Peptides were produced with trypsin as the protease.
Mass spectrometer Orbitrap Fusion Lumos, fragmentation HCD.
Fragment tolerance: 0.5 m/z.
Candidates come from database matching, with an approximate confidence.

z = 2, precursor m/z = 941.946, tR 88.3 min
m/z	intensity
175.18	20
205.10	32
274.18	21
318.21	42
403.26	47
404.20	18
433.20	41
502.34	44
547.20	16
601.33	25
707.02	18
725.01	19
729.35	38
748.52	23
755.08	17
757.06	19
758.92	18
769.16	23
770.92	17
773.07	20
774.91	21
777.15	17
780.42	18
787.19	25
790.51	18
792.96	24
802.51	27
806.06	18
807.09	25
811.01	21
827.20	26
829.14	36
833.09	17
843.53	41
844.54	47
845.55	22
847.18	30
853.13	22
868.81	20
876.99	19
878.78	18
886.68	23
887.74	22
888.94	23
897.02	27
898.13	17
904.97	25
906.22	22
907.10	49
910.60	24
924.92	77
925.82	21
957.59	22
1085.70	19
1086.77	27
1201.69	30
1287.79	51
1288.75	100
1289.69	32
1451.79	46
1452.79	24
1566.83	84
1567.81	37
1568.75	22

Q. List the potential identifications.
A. M[+15.9949]GLDYSDEINQVVEVR [firm]

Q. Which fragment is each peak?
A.
* 175.18 = y1
* 274.18 = y2
* 403.26 = y3
* 502.34 = y4
* 601.33 = y5
* 729.35 = y6
* 843.53 = y7
* 1085.70 = y9
* 1287.79 = y11
* 205.10 = b2
* 318.21 = b3
* 433.20 = b4
* 780.42 = b7-H2O
* 404.20 = y3 isotope

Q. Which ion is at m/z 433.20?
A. Peak m/z 433.20 -> b4: the first 4 residues (MGLD), charge 1+.

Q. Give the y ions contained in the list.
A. y1, y2, y3, y4, y5, y6, y7, y9 and y11.

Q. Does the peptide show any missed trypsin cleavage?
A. None.